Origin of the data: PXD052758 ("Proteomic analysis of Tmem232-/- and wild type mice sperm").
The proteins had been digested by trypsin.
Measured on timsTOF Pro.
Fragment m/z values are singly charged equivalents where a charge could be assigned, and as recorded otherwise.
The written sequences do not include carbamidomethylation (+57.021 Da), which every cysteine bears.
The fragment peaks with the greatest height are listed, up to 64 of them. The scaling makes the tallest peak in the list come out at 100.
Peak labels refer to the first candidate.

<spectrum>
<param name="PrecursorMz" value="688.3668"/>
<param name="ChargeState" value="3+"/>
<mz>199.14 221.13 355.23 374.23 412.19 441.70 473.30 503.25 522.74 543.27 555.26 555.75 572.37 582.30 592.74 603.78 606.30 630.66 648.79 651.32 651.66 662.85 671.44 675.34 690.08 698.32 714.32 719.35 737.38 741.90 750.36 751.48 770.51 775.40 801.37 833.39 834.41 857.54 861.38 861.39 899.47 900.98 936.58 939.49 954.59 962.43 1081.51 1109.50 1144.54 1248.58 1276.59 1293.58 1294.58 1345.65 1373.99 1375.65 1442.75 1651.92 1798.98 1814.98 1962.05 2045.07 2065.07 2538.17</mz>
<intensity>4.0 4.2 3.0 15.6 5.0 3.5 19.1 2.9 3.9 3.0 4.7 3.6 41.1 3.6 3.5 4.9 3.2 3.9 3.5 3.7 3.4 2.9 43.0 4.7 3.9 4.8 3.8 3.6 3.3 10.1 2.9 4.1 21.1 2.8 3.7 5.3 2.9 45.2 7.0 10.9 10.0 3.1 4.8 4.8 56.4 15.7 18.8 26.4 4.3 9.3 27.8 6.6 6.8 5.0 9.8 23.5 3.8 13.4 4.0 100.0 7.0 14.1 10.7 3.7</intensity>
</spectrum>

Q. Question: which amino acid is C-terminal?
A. Lysine [K].

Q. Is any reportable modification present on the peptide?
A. No modifications to list.

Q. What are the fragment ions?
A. 374.23 y4 | 473.30 y5 +V | 572.37 y6 +V | 671.44 y7 +V | 770.51 y8 +V | 857.54 y9 +S | 954.59 y10 +P | 1651.92 y16 | 1814.98 y17 +Y | 1962.05 y18 +F | 412.19 b3 +TFY | 582.30 b5 +GL | 719.35 b6 +H | 962.43 b8 +QD | 1109.50 b9 +F | 555.26 b9 2+ | 603.78 b10 2+ +P | 1293.58 b11 +S | 936.58 y10-H2O | 899.47 y17-NH3 2+ | 1375.65 b12-NH3 | 737.38 b13-H2O 2+ | 221.13 a2 | 1081.51 a9 | 355.23 VVVG internal | 1294.58 b11 iso1

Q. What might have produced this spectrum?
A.
1. TFYGLHQDFPSVVVVGLGK [99%]

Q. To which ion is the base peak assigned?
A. m/z 1814.98 represents y17, namely the last 17 residues (YGLHQDFPSVVVVGLGK), charge 1+.